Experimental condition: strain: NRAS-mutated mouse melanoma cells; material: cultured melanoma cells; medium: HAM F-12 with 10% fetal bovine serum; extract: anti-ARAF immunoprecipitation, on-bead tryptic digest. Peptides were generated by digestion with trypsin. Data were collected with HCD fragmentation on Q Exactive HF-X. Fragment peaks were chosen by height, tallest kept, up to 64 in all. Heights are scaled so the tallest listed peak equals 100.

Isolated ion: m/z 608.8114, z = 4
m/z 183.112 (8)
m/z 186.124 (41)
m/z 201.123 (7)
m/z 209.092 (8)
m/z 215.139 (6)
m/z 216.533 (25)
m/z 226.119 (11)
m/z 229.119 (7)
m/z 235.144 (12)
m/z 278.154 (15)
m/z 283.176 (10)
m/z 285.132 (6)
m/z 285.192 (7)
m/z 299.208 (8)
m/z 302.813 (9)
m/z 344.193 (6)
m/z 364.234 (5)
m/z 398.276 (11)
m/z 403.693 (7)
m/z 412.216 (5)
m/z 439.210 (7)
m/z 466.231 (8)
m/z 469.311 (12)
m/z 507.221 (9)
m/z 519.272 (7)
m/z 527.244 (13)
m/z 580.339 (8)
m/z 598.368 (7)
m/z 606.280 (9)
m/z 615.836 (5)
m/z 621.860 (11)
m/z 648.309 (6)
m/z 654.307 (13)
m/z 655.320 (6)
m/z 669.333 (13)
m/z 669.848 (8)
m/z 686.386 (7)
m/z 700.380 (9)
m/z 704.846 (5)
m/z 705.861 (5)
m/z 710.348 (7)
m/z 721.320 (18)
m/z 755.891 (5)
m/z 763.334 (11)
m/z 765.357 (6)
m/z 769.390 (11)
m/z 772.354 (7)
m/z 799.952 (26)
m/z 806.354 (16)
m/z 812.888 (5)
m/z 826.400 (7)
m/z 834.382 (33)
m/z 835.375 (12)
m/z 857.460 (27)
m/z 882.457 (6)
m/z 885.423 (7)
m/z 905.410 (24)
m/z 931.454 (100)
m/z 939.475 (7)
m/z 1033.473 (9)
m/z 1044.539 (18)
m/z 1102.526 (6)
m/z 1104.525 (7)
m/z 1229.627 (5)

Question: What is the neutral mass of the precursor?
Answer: 2431.216 Da, obtained as 4 × (m/z − 1.00728).

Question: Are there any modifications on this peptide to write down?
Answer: No.

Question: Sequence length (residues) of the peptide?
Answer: 22 residues in total.

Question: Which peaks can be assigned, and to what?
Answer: 278.154 = y2, 507.221 = y4, 606.280 = y5, 721.320 = y6, 931.454 = y8, 466.231 = y8^2+, 1044.539 = y9, 700.380 = y13^2+, 648.309 = b5, 763.334 = b6, 834.382 = b7, 905.410 = b8, 1033.473 = b9, 1104.525 = b10, 755.891 = y14-NH3^2+, 235.144 = a2, 285.192 = int. VGK, 299.208 = int. GKI, 398.276 = int. VGKI, 654.307 = int. PLDVND

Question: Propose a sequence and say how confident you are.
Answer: VYFHTDAAQAVGKIPLDVNDMK
Conf.: 99%